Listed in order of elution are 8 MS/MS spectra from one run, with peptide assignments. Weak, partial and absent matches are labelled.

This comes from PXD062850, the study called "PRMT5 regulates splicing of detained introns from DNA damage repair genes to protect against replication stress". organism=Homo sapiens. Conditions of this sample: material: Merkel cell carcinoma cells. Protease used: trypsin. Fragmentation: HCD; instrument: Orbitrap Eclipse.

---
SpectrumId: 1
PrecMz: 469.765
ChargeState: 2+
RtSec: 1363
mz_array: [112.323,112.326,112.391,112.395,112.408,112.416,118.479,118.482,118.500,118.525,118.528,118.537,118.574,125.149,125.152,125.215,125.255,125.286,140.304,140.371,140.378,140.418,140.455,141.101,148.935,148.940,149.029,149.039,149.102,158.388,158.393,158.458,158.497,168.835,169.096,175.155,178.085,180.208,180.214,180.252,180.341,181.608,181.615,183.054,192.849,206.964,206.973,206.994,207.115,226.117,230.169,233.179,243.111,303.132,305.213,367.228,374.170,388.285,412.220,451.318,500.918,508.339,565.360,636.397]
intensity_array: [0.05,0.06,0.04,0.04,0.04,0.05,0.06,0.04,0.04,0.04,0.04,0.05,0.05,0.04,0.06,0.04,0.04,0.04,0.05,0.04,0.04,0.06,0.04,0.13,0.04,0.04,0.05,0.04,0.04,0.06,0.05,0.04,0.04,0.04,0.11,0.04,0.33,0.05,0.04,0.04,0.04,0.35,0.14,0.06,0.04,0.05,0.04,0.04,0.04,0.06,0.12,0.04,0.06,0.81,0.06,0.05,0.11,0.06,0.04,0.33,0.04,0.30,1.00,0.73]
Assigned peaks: no assignments
Putative IDs: none found

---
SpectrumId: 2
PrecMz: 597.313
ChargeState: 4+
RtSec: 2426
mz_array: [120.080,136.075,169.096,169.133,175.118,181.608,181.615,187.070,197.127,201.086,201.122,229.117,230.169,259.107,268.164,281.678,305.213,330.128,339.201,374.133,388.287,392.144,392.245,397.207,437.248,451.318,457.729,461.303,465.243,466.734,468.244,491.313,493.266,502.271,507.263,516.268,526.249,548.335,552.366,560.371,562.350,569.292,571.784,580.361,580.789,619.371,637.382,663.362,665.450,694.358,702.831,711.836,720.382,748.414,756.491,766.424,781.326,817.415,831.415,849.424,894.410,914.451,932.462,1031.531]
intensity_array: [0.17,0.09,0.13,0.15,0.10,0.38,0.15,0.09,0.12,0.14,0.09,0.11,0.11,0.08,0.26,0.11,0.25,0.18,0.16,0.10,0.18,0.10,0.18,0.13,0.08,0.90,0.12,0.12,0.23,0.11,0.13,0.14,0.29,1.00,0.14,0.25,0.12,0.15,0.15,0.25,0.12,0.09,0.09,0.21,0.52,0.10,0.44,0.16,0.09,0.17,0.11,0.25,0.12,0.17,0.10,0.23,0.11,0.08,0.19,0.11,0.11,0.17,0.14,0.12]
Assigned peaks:
- y1+, 451.318
- y2+, 580.361
- y3+, 637.382
- y4+, 766.424
- b1+, 392.245
- b2+, 491.313
- b3+, 548.335
- b4+, 663.362
- b5+, 720.382
- b6+, 849.424
- b7+, 932.462
- b8+, 1031.531
- y2-H2O+, 562.350
- y2-H2O++, 281.678
- y3-H2O+, 619.371
- y4-H2O+, 748.414
- b6-H2O+, 831.415
- b7-H2O+, 914.451
- internal EFD-H2O, 374.133
- internal EFD, 392.144
- Imm-F, 120.080
- intact tag, 305.213
Putative IDs:
1. [TMTpro]-SVGDGET[Dehydrated]VEFDVVEGEK[TMTpro] | 75%
2. [TMTpro]-SVGDGE[Dehydrated]TVEFDVVEGEK[TMTpro] | 15%

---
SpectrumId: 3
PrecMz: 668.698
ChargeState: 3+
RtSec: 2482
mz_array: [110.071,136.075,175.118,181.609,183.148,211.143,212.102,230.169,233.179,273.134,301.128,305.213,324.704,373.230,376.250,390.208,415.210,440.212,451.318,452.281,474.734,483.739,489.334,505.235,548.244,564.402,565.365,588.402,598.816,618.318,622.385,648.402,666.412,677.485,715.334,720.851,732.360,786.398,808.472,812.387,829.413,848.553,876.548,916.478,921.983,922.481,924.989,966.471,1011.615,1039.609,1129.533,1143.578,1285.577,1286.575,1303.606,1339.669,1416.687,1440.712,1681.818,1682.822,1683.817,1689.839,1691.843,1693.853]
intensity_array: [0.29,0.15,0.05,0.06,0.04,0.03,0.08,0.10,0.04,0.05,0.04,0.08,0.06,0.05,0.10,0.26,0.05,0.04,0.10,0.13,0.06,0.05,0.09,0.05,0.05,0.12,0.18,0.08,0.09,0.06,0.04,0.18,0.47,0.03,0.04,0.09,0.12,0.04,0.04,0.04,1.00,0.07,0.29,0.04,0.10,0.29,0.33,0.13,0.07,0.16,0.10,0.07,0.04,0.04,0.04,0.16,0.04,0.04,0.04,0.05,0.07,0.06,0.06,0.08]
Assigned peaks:
- y1+, 451.318
- y2+, 564.402
- y4+, 808.472
- y7+, 1143.578
- y8+, 1303.606
- y9+, 1416.687
- b1+, 376.250
- b2+, 489.334
- b3+, 588.402
- y8-NH3+, 1286.575
- intact tag, 305.213
Putative IDs:
1. [TMTpro]-AIVIC[Carbamidomethyl]PTDEDLK[TMTpro] with a sodium ion in place of a proton (+21.982 Da); the site is not settled | 40%

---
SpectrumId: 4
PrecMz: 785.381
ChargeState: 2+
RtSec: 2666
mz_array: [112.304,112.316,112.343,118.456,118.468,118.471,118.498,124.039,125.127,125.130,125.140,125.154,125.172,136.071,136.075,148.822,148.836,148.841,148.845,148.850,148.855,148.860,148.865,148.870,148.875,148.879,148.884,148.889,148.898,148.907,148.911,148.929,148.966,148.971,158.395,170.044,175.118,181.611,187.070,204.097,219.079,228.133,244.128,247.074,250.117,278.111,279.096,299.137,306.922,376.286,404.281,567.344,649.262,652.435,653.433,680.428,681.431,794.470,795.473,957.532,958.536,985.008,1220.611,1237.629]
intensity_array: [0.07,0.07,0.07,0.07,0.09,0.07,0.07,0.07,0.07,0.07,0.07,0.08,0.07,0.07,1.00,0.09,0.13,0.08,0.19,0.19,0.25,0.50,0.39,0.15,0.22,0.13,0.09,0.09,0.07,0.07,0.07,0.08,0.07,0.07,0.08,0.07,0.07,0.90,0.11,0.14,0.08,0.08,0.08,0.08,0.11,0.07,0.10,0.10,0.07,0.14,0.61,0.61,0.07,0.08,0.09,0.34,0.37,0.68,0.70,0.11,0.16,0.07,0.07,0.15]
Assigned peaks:
- y2+, 204.097
- b1+, 404.281
- b2+, 567.344
- b3+, 680.428
- b4+, 794.470
- b5+, 957.532
- y2-NH3+, 187.070
- a1+, 376.286
- a3+, 652.435
- Imm-Y, 136.075
- b4+ isotope, 795.473
Putative IDs:
1. [TMTpro]-VYINYYDMNA | 99%

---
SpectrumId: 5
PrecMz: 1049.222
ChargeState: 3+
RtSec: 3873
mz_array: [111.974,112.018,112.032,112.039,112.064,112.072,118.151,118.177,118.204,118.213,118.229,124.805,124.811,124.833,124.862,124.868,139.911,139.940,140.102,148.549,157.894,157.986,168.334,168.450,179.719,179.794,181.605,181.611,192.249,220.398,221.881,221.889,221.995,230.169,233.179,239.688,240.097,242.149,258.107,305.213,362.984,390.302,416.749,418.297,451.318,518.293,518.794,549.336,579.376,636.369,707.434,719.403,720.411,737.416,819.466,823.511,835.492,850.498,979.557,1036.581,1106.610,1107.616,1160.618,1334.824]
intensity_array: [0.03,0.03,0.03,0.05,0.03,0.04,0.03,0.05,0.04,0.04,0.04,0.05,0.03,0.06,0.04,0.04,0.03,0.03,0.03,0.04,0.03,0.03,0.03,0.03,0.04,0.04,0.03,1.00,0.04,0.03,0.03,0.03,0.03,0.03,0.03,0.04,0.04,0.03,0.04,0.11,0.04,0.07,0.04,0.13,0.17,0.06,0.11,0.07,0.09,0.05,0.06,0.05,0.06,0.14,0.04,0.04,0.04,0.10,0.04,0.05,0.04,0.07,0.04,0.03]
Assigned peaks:
- y1+, 451.318
- y2+, 579.376
- y3+, 707.434
- y4+, 835.492
- b1+, 418.297
- b2+, 549.336
- b3+, 636.369
- b4+, 737.416
- b5+, 850.498
- b8+, 1106.610
- b4-H2O+, 719.403
- a1+, 390.302
- internal GAL, 242.149
- intact tag, 305.213
- b4-H2O+ isotope, 720.411
- b8+ isotope, 1107.616
Putative IDs:
1. [TMTpro]-IMSTLQGALAQESAC[Carbamidomethyl]NNTLQQQK[TMTpro] at M+3 | 90%

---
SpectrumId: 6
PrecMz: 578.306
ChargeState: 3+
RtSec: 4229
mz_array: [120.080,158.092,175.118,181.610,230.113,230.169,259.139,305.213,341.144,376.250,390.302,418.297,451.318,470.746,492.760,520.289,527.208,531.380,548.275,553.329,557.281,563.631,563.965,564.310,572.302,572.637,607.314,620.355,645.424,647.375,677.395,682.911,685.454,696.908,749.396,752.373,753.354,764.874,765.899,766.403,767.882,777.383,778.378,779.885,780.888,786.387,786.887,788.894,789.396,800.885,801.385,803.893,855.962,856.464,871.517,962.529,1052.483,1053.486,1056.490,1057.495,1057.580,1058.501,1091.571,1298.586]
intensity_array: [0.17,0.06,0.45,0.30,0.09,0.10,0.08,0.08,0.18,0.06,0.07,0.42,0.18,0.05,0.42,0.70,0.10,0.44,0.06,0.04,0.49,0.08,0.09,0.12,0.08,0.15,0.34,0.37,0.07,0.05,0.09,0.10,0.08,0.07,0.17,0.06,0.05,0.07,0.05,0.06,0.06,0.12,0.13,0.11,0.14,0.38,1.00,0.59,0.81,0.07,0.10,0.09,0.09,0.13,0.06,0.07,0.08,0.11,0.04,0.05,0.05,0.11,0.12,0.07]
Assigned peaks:
- y1+, 175.118
- y4+, 520.289
- y8+, 962.529
- y9++, 557.281
- b1+, 418.297
- b3+, 620.355
- y1-NH3+, 158.092
- y2-NH3+, 259.139
- y9-H2O++, 548.275
- y11-NH3+, 1298.586
- a1+, 390.302
- precursor-H2O+++, 572.302
- intact tag, 305.213
- precursor-H2O+++ isotope, 572.637
Putative IDs:
1. [TMTpro]-LSDETLIDIMTR + a sodium ion in place of a proton (+21.982 Da) (site open) | 40%

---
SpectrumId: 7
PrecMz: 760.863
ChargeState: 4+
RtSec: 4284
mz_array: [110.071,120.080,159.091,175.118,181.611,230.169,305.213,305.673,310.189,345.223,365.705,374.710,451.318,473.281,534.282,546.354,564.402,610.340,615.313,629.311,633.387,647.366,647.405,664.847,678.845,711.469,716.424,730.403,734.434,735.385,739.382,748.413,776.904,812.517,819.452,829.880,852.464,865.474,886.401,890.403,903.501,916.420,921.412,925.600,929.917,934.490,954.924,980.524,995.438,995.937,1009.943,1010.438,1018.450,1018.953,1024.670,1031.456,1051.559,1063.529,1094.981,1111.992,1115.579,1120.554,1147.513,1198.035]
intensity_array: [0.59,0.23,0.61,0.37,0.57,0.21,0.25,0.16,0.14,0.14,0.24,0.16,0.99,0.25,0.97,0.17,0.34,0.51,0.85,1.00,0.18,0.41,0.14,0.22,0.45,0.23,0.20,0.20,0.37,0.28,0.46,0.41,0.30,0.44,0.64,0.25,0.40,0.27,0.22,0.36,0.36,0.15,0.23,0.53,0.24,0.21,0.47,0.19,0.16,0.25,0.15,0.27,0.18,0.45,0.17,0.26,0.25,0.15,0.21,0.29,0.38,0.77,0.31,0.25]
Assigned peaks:
- y1+, 175.118
- y3+, 345.223
- y4+, 473.281
- y5+, 610.340
- y5++, 305.673
- y6+, 739.382
- y7+, 852.464
- y8+, 980.524
- y9+, 1051.559
- y17++, 1018.450
- b2+, 534.282
- b3+, 647.366
- b4+, 748.413
- b5+, 819.452
- y17-NH3++, 1009.943
- b4-H2O+, 730.403
- b7-H2O+, 1115.579
- Imm-H, 110.071
- Imm-W, 159.091
- intact tag, 305.213
- y17-NH3++ isotope, 1010.438
Putative IDs:
1. [TMTpro]-NDITAWQEC[Carbamidomethyl]VNNSMAQLEHQAVR and a sodium ion in place of a proton (+21.982 Da), position not fixed by the fragments | 90%

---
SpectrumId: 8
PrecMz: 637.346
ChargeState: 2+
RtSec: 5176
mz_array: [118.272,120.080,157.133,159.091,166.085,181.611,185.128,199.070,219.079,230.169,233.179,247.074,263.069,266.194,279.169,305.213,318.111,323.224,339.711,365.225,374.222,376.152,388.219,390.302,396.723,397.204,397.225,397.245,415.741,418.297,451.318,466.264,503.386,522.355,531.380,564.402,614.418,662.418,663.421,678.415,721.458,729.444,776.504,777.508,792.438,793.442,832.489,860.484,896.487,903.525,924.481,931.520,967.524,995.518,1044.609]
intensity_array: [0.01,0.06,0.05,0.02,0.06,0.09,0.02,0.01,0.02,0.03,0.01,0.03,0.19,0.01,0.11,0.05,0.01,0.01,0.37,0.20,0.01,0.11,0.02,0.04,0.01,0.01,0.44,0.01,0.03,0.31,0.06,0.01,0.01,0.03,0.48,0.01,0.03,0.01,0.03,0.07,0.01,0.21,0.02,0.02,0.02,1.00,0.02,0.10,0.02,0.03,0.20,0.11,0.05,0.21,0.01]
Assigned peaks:
- y1+, 166.085
- y2+, 279.169
- b1+, 418.297
- b2+, 531.380
- b3+, 678.415
- b4+, 793.442
- b5+, 924.481
- b6+, 995.518
- b3-CH4SO+, 614.418
- b4-CH4SO+, 729.444
- b5-CH4SO+, 860.484
- b6-CH4SO+, 931.520
- b7-CH4SO+, 1044.609
- a1+, 390.302
- a2+, 503.386
- a5+, 896.487
- a6+, 967.524
- internal AL-CO, 157.133
- internal AL, 185.128
- internal DM-CO, 219.079
- internal DM, 247.074
- internal M[Oxidation]D, 263.069
- internal DMA, 318.111
- internal LM[Oxidation]D, 376.152
- Imm-F, 120.080
- intact tag, 305.213
Putative IDs:
1. [TMTpro]-LLM[Oxidation]DMALF | 99%